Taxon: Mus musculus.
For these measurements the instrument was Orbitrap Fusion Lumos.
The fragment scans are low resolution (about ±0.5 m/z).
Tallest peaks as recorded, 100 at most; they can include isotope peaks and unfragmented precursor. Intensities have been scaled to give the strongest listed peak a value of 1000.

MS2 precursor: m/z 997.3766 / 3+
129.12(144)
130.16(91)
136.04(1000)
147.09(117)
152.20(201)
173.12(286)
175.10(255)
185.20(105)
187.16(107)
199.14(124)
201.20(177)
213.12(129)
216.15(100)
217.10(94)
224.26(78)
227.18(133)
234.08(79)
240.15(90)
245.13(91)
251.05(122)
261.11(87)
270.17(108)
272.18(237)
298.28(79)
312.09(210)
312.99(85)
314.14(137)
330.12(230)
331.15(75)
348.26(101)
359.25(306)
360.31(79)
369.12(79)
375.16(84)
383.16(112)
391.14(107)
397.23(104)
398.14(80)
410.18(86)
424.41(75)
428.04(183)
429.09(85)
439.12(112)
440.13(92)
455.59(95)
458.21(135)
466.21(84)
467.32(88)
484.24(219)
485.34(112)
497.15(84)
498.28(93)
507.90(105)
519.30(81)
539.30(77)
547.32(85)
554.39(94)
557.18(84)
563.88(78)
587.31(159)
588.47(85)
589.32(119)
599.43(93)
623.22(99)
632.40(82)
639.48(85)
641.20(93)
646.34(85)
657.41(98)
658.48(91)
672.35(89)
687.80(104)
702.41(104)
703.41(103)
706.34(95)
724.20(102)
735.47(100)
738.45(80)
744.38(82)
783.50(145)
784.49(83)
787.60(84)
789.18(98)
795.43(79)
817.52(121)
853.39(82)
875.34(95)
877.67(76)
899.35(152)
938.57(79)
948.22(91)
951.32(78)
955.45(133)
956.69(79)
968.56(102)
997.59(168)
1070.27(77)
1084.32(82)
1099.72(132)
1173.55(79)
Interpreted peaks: no assignments
Candidate sequences: unidentified